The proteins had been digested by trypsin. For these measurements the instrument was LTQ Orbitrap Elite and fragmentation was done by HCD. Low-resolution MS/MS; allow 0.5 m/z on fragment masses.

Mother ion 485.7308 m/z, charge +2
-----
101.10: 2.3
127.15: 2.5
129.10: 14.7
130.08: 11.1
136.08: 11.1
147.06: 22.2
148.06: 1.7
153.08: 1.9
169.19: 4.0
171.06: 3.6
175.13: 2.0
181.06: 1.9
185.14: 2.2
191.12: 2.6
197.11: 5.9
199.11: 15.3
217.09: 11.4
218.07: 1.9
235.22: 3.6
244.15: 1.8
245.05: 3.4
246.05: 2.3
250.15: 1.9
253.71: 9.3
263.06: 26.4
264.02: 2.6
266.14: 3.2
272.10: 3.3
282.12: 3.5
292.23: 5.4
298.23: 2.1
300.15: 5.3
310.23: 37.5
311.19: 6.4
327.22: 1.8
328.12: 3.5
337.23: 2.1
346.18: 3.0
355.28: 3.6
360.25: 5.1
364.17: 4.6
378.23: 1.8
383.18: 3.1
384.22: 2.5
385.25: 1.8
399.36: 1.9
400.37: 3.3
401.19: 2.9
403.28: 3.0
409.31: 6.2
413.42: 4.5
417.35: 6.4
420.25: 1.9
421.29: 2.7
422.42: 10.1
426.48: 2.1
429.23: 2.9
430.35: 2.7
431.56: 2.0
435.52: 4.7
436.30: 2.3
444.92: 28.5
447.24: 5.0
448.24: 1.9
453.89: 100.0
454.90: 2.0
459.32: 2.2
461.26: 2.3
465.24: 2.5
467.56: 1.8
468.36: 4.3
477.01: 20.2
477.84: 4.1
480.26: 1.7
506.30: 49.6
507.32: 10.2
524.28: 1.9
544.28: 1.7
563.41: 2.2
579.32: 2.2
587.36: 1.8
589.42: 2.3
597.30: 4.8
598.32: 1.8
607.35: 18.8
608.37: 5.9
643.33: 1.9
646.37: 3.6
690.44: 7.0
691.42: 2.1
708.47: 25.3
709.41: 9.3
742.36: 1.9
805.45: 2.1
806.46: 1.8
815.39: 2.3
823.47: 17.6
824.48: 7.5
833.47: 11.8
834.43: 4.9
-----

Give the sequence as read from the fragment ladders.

The precursor ion at m/z 485.7308 carries charge 2+, so its neutral mass is 969.447 Da.

y ladder, read from the C-terminal end, beginning with water plus a proton (19.018):
y1 147.06: +128.04 = K/Q
y2 310.23: +163.17 = Y
y3 409.31: +99.08 = V
y4 506.30: +96.99 = P
y5 607.35: +101.05 = T
y6 708.47: +101.12 = T
y7 823.47: +115.00 = D
From the last y ion to the intact peptide (MH+): 146.98 = maybe F, or M(+15.99)

b fragments, read from the N-terminus, starting with one proton (1.007):
b2 263.06: +262.05 = a gap that could be D + F, or D + M(+15.99), or M + M, or V + Y
b3 364.17: +101.11 = T
b4 465.24: +101.07 = T

Combined: <gap 146.98>DTTPVY(K/Q). These steps give only the mass of each gap.

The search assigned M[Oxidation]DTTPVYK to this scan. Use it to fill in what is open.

146.98 Da is M[Oxidation], whose residues add up to 147.035.
Total: 969.448 Da calculated, 969.447 Da from the precursor.

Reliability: very strong
Fragment matches: 147.06 (y1); 310.23 (y2); 409.31 (y3); 506.30 (y4); 253.71 (y4++); 607.35 (y5); 708.47 (y6); 823.47 (y7); 263.06 (b2); 364.17 (b3); 465.24 (b4); 129.10 (y1-H2O); 292.23 (y2-H2O); 589.42 (y5-H2O); 690.44 (y6-H2O); 805.45 (y7-H2O); 245.05 (b2-H2O); 346.18 (b3-H2O); 447.24 (b4-H2O); 477.01 (prec-H2O++); 136.08 (imm. Y); 448.24 (b4-H2O isotope); 507.32 (y4 isotope); 608.37 (y5 isotope); 709.41 (y6 isotope)